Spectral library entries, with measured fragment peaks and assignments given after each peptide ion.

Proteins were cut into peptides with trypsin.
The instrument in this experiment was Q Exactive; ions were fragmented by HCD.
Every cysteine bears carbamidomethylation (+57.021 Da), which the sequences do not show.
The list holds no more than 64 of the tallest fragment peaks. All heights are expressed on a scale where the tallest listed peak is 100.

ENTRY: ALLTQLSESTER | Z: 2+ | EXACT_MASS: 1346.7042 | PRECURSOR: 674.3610
m/z Abund Ion
101.07 17 imm(Q)
105.07 6
110.07 14
119.08 7
120.08 24
129.07 5
129.10 27
130.05 4
130.06 5
136.08 19
143.12 16
147.06 5
147.08 17
147.11 13
157.13 60 a2
158.09 5 y1-NH3
159.09 22
169.13 48
173.13 14
175.12 38 y1
182.13 5
183.11 14
185.13 75 b2
187.14 5 internal LT-CO
197.13 11 internal LT-H2O
200.14 11
211.14 4
212.10 6 internal TQ-H2O
214.15 6 internal QL-CO
215.14 24 internal LT
216.10 10
228.13 4
230.09 6
230.11 21 internal TQ
240.10 5
242.15 5 internal QL
244.16 6
258.16 5
260.14 5
288.14 28
298.21 14 b3
325.19 10 internal LTQ-H2O
343.20 11 internal LTQ
399.26 6 b4
466.23 12 y8-H2O^2
492.24 20 y4
509.31 5 b5-H2O
560.30 6
621.28 22 y5
708.31 100 y6
770.45 81
804.41 4
821.40 96 y7
884.39 4
885.47 21
932.43 17 y8-NH3
949.45 62 y8
989.45 5
1032.49 5 y9-H2O
1050.51 87 y9
1059.53 26
1060.52 19
1163.60 29 y10
1164.58 15
Match confidence: 0.99